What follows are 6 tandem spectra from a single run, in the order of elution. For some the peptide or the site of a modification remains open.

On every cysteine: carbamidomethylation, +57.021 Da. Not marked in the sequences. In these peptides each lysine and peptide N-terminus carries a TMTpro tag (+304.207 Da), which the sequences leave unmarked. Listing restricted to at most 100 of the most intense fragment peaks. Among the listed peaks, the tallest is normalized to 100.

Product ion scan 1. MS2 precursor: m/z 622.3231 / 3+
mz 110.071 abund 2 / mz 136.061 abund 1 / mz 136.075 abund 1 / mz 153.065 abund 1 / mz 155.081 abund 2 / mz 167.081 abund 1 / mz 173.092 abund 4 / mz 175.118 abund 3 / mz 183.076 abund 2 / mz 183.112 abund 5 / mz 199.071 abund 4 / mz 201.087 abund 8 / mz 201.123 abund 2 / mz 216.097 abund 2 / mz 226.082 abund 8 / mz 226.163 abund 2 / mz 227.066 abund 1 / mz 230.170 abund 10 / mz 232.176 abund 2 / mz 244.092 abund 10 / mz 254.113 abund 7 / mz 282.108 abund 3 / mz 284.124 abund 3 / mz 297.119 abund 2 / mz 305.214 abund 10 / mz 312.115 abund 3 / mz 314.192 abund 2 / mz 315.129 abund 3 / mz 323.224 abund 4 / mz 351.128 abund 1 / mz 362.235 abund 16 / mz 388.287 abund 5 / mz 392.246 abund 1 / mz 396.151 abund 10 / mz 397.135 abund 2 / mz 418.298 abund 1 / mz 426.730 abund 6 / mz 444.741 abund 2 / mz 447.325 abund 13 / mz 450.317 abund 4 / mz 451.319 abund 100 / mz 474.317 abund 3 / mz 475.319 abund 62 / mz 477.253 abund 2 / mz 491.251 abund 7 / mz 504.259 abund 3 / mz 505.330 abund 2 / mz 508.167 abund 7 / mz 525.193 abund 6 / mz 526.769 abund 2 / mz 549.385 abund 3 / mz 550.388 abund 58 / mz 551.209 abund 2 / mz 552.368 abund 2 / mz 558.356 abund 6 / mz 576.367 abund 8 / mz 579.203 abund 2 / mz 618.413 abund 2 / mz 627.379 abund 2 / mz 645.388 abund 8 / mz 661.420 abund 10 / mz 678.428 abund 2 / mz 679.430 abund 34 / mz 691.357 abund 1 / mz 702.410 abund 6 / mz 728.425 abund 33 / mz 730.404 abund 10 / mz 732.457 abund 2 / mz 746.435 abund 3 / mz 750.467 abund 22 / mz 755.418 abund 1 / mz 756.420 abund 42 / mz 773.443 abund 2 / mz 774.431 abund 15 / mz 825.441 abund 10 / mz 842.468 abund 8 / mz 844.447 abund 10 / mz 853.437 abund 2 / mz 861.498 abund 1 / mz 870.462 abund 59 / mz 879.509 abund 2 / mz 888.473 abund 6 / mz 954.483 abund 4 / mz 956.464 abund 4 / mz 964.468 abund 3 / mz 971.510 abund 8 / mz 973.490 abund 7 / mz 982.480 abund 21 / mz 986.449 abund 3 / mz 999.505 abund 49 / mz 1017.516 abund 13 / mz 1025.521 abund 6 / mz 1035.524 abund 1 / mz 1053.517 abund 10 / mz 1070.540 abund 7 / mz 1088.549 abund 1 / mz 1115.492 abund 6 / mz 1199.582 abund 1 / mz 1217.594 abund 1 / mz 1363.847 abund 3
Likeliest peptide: GITS[Phospho]ENEAEVK (firm, 98%)
Modifications: phosphorylation on S4; Molecular formula: C64[13C]14H132N15[15N]4O30P; Theoretical neutral mass: 1863.9476 Da; Precursor mass error: -0.1 ppm; Explained intensity: 49%; Bonds covered: 8 of 10; From protein: Wolframin (Wfs1, P56695); Neutral mass: 1863.947 Da
Peak labels: 451.319 (y(1)), 226.163 (y(1)(2+)), 550.388 (y(2)), 679.430 (y(3)), 750.467 (y(4)), 879.509 (y(5)), 362.235 (b(1)), 475.319 (b(2)), 576.367 (b(3)), 986.449 (b(6)), 1115.492 (b(7)), 661.420 (y(3)-H2O), 732.457 (y(4)-H2O), 861.498 (y(5)-H2O), 558.356 (b(3)-H2O), 645.388 (b(4)-H3PO4), 774.431 (b(5)-H3PO4), 888.473 (b(6)-H3PO4), 1017.516 (b(7)-H3PO4), 1088.549 (b(8)-H3PO4), 1217.594 (b(9)-H3PO4), 447.325 (a(2)), 173.092 (EA-CO internal), 183.076 (EA-H2O internal), 201.087 (EA internal), 216.097 (EN-CO internal), 226.082 (EN-H2O internal), 244.092 (EN internal), 297.119 (NEA-H2O internal), 315.129 (NEA internal), 305.214 (tag ion)

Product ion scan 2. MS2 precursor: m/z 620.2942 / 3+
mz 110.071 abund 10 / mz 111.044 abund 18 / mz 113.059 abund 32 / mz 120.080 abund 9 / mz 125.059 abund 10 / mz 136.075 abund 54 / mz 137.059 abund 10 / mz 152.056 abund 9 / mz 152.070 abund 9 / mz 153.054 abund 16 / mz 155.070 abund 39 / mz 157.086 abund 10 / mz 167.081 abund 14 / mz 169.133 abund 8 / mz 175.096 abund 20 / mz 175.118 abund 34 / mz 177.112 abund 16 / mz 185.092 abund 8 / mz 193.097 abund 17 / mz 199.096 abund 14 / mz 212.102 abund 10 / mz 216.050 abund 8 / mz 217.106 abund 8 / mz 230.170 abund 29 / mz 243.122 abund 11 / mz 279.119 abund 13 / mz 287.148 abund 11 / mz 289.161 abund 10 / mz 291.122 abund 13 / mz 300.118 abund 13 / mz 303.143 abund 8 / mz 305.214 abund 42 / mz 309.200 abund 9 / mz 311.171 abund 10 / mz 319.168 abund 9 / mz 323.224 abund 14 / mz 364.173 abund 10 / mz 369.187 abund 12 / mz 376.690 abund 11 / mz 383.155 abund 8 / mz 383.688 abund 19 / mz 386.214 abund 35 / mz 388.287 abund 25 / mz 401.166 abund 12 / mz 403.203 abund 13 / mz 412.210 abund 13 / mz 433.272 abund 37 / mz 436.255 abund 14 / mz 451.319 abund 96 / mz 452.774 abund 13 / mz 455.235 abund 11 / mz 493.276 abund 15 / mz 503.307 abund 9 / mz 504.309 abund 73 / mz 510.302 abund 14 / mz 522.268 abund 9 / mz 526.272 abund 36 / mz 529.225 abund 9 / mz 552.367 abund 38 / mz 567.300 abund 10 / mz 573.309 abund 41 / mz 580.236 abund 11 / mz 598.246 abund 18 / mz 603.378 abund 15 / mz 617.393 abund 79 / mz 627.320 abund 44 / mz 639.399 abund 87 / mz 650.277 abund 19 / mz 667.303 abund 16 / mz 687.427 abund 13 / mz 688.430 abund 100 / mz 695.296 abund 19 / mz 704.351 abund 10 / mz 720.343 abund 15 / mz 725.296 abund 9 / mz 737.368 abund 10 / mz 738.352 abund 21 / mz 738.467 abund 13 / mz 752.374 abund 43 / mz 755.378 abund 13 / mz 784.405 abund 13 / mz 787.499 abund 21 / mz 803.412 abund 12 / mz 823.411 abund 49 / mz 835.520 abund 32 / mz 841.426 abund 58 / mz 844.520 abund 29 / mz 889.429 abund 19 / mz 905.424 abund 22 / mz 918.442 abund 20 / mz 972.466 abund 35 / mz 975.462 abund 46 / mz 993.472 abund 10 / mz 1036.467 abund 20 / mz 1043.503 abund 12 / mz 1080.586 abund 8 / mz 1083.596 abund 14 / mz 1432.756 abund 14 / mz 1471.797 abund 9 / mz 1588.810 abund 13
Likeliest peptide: MGQMAMGGAM[Oxidation]GINNR (fair, 65%); MGQMAM[Oxidation]GGAMGINNR (speculative, 25%)
The peaks do not settle the modification site.
From protein: Non-POU domain-containing octamer-binding protein (Nono, Q99K48); Neutral mass: 1857.861 Da
Peak labels (best match): 175.118 (y(1)), 289.161 (y(2)), 403.203 (y(3)), 573.309 (y(5)), 720.343 (y(6)), 905.424 (y(9)), 1036.467 (y(10)), 436.255 (b(1)), 493.276 (b(2)), 752.374 (b(4)), 823.411 (b(5)), 784.405 (y(8)-CH4SO), 841.426 (y(9)-CH4SO), 972.466 (y(10)-CH4SO), 1043.503 (y(11)-CH4SO), 305.214 (tag ion)

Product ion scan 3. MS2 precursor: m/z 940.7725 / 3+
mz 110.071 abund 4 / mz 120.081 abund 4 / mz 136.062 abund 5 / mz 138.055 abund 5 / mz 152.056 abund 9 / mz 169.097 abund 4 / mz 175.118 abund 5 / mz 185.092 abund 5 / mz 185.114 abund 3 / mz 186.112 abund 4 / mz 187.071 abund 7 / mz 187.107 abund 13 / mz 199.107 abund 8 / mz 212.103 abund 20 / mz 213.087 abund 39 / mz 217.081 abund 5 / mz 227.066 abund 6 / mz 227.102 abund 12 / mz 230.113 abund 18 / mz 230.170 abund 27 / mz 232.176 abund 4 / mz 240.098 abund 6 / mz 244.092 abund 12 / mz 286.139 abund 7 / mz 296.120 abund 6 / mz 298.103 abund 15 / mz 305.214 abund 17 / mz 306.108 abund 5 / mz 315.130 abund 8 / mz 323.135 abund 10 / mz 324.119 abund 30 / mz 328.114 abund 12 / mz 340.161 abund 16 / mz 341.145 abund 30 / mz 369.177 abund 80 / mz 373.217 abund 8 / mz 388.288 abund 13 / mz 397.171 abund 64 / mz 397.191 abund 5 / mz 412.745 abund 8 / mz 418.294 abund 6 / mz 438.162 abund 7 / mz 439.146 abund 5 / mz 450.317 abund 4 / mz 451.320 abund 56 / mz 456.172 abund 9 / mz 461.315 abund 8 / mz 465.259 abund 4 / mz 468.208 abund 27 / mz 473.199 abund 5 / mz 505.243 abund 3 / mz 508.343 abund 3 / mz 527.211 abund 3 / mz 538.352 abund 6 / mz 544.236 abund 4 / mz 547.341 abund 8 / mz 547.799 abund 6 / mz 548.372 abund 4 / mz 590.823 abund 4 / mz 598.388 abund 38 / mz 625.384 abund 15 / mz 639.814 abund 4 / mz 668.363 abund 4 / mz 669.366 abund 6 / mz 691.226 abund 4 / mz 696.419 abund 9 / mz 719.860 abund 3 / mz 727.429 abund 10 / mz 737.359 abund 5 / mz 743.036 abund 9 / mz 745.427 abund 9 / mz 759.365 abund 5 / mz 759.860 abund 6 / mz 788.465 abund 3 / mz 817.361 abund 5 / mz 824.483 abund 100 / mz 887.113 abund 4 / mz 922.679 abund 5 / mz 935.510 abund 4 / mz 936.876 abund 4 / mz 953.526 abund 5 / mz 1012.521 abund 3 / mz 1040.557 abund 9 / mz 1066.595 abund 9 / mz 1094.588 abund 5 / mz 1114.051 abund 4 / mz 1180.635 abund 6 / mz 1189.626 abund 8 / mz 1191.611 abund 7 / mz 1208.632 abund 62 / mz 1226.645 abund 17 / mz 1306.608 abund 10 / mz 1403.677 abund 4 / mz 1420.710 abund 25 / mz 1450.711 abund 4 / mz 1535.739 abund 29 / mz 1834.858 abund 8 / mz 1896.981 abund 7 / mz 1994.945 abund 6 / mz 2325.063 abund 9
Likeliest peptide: RSQS[Phospho]TTFNPDDM[Oxidation]SEPEFK (fair, 65%); RS[Phospho]QSTTFNPDDM[Oxidation]SEPEFK (speculative, 25%)
The peaks do not settle the modification site.
From protein: Liprin-beta-1 (Ppfibp1, Q8C8U0); Neutral mass: 2819.296 Da
Peak labels (best match): 451.320 (y(1)), 598.388 (y(2)), 727.429 (y(3)), 824.483 (y(4)), 412.745 (y(4)(2+)), 953.526 (y(5)), 1040.557 (y(6)), 461.315 (b(1)), 1306.608 (b(8)), 817.361 (b(11)(2+)), 935.510 (y(5)-H2O), 1450.711 (y(10)-CH4SO), 745.427 (b(4)-H3PO4), 373.217 (b(4)-H3PO4(2+)), 1094.588 (b(7)-H3PO4), 547.799 (b(7)-H3PO4(2+)), 1208.632 (b(8)-H3PO4), 1420.710 (b(10)-H3PO4), 1535.739 (b(11)-H3PO4), 328.114 (PDD internal), 691.226 (PDDM[Oxidation]SE internal), 120.081 (imm. F), 305.214 (tag ion)

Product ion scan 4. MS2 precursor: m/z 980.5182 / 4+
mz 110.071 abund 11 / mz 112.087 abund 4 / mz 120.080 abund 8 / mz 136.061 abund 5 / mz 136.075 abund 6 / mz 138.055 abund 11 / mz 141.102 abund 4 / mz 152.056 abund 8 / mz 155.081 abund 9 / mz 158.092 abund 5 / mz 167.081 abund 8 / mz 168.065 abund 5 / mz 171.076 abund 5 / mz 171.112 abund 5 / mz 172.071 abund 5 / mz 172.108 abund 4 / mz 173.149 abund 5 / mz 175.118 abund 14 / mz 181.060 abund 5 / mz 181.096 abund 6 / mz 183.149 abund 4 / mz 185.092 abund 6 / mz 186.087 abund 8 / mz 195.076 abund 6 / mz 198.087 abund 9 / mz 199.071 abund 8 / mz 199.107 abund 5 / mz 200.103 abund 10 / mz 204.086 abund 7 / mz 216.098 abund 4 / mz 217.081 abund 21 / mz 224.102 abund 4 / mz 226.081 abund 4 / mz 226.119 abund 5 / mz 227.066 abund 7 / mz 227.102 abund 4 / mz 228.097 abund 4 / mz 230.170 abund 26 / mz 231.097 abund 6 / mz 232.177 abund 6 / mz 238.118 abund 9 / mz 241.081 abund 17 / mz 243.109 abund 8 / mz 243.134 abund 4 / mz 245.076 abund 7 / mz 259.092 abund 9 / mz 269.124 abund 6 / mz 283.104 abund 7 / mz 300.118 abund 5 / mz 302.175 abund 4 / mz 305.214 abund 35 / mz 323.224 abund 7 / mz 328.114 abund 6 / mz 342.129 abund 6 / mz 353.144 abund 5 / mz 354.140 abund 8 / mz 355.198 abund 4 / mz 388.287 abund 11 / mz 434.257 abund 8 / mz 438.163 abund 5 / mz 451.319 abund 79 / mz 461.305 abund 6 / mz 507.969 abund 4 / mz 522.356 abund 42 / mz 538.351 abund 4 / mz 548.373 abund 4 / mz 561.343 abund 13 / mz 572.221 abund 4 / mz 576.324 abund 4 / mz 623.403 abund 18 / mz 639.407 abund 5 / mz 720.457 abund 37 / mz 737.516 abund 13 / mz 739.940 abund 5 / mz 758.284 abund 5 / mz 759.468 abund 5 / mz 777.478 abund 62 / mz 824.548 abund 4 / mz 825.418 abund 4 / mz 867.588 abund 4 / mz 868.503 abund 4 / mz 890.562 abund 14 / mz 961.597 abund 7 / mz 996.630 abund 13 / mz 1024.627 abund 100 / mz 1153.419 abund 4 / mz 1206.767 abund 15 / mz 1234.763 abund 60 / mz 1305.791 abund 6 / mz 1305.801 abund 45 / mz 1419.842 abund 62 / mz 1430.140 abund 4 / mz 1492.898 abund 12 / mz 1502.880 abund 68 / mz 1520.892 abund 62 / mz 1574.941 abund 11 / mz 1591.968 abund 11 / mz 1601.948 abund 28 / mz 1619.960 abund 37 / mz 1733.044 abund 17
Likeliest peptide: KSAEPLANTVLAS[Phospho]ETEEEGNAQALGPTAK (fair, 70%); KSAEPLANTVLASET[Phospho]EEEGNAQALGPTAK (speculative, 30%)
The peaks do not settle the modification site.
From protein: Treacle protein (Tcof1, O08784); Neutral mass: 3918.044 Da
Peak labels (best match): 451.319 (y(1)), 522.356 (y(2)), 623.403 (y(3)), 720.457 (y(4)), 777.478 (y(5)), 890.562 (y(6)), 961.597 (y(7)), 737.516 (b(1)), 824.548 (b(2)), 1024.627 (b(4)), 561.343 (b(5)(2+)), 1234.763 (b(6)), 1305.801 (b(7)), 1419.842 (b(8)), 1520.892 (b(9)), 1619.960 (b(10)), 1733.044 (b(11)), 759.468 (y(5)-H2O), 1502.880 (b(9)-H2O), 1601.948 (b(10)-H2O), 867.588 (a(3)), 996.630 (a(4)), 1206.767 (a(6)), 1492.898 (a(9)), 1591.968 (a(10)), 155.081 (GP internal), 158.092 (AN-CO internal), 171.112 (LG internal), 172.071 (GN internal), 172.108 (AQ-CO internal), 181.096 (PT-H2O internal), 186.087 (AN internal), 198.087 (NT-H2O internal), 199.107 (PT internal), 200.103 (AQ internal), 216.098 (NT internal), 227.102 (EP internal), 231.097 (ET internal), 241.081 (EE-H2O internal), 243.109 (GNA internal), 259.092 (EE internal), 305.214 (tag ion)

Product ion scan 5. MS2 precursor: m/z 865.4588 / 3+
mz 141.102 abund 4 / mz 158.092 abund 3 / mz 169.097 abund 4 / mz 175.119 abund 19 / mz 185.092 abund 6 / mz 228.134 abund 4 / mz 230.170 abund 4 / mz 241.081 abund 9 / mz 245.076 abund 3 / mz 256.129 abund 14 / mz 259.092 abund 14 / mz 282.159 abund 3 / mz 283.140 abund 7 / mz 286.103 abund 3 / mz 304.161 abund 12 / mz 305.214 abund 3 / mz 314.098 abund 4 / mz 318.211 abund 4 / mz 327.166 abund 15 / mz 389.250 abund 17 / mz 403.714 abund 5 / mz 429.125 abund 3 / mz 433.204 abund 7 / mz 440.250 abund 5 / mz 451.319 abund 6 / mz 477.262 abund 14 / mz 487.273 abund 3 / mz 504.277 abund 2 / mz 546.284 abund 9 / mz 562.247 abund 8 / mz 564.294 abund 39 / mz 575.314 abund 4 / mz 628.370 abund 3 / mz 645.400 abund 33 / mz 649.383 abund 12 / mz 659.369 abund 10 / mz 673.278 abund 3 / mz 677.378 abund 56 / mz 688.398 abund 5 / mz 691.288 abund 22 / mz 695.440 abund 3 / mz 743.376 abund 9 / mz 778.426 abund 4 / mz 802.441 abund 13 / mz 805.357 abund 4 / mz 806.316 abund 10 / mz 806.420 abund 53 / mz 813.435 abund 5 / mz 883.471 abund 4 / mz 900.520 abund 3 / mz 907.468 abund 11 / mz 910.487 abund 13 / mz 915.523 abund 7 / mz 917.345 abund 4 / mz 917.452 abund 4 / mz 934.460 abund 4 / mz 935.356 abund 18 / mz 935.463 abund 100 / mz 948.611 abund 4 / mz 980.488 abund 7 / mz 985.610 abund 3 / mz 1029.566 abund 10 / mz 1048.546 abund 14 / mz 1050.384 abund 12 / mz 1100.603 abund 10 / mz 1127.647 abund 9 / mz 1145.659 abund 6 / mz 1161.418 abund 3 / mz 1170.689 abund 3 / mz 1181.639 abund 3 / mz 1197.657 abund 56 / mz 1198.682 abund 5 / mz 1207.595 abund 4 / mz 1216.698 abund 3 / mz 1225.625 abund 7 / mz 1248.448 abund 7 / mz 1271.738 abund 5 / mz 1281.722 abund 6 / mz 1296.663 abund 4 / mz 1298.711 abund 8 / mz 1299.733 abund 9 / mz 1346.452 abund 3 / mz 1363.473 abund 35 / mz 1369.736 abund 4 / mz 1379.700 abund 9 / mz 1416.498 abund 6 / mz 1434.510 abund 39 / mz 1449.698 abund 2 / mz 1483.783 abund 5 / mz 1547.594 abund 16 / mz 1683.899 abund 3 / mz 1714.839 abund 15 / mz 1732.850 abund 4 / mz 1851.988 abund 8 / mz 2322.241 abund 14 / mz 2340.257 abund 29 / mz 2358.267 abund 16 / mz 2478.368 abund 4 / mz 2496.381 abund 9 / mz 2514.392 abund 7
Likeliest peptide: TRT[Phospho]PASINATPANINLADLTR (good, 85%); T[Phospho]RTPASINATPANINLADLTR (speculative, 10%)
The peaks do not settle the modification site.
Modifications: phosphorylation on T3; Molecular formula: C101[13C]7H186N31[15N]2O38P; Theoretical neutral mass: 2593.3550 Da; Precursor mass error: -0.2 ppm; Explained intensity: 27%; Bonds covered: 15 of 20; Neutral mass: 2593.355 Da
Peak labels (best match): 175.119 (y(1)), 389.250 (y(3)), 504.277 (y(4)), 575.314 (y(5)), 688.398 (y(6)), 802.441 (y(7)), 915.523 (y(8)), 1029.566 (y(9)), 1100.603 (y(10)), 1197.657 (y(11)), 1298.711 (y(12)), 1369.736 (y(13)), 1483.783 (y(14)), 1683.899 (y(16)), 1851.988 (y(18)), 743.376 (b(3)), 1225.625 (b(8)), 1296.663 (b(9)), 158.092 (y(1)-NH3), 645.400 (b(3)-H3PO4), 900.520 (b(6)-H3PO4), 980.488 (b(6)-H2O), 1127.647 (b(8)-H3PO4), 1198.682 (b(9)-H3PO4), 1299.733 (b(10)-H3PO4), 1379.700 (b(10)-H2O), 256.129 (PAS internal), 283.140 (PAN internal), 305.214 (tag ion)

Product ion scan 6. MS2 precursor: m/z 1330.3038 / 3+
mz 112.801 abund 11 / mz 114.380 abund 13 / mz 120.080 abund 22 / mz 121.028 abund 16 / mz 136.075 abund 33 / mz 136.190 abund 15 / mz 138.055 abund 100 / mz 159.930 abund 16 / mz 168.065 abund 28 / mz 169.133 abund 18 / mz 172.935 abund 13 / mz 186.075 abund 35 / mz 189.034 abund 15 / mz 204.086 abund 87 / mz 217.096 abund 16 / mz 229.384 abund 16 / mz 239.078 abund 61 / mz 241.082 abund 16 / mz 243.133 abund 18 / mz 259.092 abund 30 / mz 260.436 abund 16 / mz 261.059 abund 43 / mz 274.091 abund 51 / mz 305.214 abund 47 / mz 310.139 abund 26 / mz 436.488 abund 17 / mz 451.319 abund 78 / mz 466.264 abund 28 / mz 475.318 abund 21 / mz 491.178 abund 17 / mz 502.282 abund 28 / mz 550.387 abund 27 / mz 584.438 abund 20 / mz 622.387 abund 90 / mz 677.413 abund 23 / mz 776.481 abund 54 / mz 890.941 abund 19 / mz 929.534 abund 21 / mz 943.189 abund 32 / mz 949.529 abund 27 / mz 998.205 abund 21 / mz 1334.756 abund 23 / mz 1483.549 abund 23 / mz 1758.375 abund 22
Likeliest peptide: IGFPETAEEELEEIASENSDSIYSST[Phospho]PEVK (speculative, 25%); IGFPETAEEELEEIASENSDSIYS[Phospho]STPEVK (speculative, 10%); IGFPETAEEELEEIASENSDSIYSS[Phospho]TPEVK (speculative, 10%); IGFPETAEEELEEIASENSDSIY[Phospho]SSTPEVK (speculative, 5%)
The peaks do not settle the modification site.
Neutral mass: 3987.890 Da
Peak labels (best match): 451.319 (y(1)), 550.387 (y(2)), 776.481 (y(4)), 475.318 (b(2)), 622.387 (b(3)), 949.529 (b(6)), 120.080 (imm. F), 136.075 (imm. Y), 305.214 (tag ion)

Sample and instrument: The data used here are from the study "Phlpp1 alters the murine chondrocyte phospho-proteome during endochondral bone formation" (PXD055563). The sample was prepared from Mus musculus. Recorded for this sample: material: chondrocytes; extract: phosphopeptide enriched (Fe-NTA); fraction: 12. The protease used was trypsin. The experiment used Orbitrap Fusion Lumos as its mass spectrometer.